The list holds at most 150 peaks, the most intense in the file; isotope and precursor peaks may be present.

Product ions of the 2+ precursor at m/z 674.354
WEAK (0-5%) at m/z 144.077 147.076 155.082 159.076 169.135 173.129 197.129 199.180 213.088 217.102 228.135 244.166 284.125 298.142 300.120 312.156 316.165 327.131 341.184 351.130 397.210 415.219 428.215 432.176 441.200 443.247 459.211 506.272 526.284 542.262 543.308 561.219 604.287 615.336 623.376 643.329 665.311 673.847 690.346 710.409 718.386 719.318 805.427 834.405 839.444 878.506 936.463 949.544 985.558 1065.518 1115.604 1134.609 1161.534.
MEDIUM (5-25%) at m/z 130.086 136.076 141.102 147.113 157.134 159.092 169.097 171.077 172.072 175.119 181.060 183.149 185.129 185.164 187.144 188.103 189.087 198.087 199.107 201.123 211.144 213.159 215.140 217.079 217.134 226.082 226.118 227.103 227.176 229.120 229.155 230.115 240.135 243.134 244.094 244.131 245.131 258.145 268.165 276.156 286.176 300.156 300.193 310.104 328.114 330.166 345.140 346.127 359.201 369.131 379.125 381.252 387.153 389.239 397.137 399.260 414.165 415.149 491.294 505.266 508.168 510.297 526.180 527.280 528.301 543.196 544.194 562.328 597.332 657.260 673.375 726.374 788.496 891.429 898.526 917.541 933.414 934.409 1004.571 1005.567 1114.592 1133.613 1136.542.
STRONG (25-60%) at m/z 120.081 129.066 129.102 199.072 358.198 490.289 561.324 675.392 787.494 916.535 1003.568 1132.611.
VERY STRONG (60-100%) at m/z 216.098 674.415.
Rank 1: TNESELLATIEK
P(correct): 99%
Modifications: none
Matched intensity: 50%
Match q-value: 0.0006
Source protein: ATP synthase subunit alpha (ATP1, A0ABP0BDD3)
Position in protein: 513-524
Residues whose order the peaks leave open: T1-N2
Assigned peaks:
* 129.102 = y1-H2O
* 130.086 = y1-NH3
* 147.113 = y1
* 157.134 = internal LA-CO
* 185.129 = internal LA
* 187.144 = internal TI-CO
* 188.103 = a2
* 197.129 = internal TI-H2O
* 198.087 = b2-H2O
* 199.072 = b2-NH3
* 199.180 = internal LL-CO
* 215.140 = internal TI
* 216.098 = b2
* 217.102 = b2 isotope
* 226.082 = internal NE-H2O
* 227.176 = internal LL
* 243.134 = internal EL
* 244.094 = internal NE
* 258.145 = y2-H2O
* 268.165 = internal LAT-H2O
* 276.156 = y2
* 286.176 = internal LAT
* 312.156 = internal SEL-H2O
* 327.131 = b3-H2O
* 328.114 = b3-NH3
* 330.166 = internal SEL
* 345.140 = b3
* 346.127 = internal ESE
* 389.239 = y3
* 399.260 = internal LLAT
* 414.165 = b4-H2O
* 415.149 = b4-NH3
* 415.219 = internal ATIE
* 432.176 = b4
* 459.211 = internal ESEL
* 490.289 = y4
* 491.294 = y4 isotope
* 561.219 = b5
* 561.324 = y5
* 562.328 = y5 isotope
* 787.494 = y7
* 788.496 = y7 isotope
* 898.526 = y8-H2O
* 916.535 = y8
* 917.541 = y8 isotope
* 985.558 = y9-H2O
* 1003.568 = y9
* 1004.571 = y9 isotope
* 1005.567 = y9 2nd isotope
* 1114.592 = y10-H2O
* 1115.604 = y10-H2O isotope
* 1132.611 = y10
* 1133.613 = y10 isotope
* 1134.609 = y10 2nd isotope

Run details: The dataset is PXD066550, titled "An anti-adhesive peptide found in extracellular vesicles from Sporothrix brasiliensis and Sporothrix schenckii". Source species: Sporothrix sp. The enzyme used for digestion was trypsin. Note that the data were acquired on Orbitrap Exploris 480 with HCD fragmentation.